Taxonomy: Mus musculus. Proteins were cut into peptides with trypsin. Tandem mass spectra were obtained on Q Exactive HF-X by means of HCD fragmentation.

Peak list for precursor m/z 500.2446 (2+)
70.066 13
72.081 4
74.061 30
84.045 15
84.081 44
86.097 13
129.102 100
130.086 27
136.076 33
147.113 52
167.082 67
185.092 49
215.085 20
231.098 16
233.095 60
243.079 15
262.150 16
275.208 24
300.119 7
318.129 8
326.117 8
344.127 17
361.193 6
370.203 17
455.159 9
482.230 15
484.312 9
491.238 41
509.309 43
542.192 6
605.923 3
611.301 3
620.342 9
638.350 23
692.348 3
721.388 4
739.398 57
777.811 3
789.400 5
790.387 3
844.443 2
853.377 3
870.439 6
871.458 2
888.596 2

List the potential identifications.
- EMTESFKK 99%

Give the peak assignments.
y1+	147.113
y2+	275.208
y4+	509.309
y5+	638.350
y6+	739.398
y6++	370.203
y7+	870.439
b7+	853.377
y1-H2O+	129.102
y1-NH3+	130.086
y5-H2O+	620.342
y6-H2O+	721.388
b2-H2O+	243.079
b3-H2O+	344.127
a2+	233.095
precursor-H2O++	491.238
int TE	231.098
int TES-H2O	300.119
int TES	318.129
immonium T	74.061
immonium E-H2O	84.045
immonium K-NH3	84.081

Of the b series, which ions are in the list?
b7.

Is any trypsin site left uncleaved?
n = 1; after K7.

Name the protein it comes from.
E3 SUMO-protein ligase RanBP2 (Ranbp2, Q9ERU9), residues 2857 to 2864.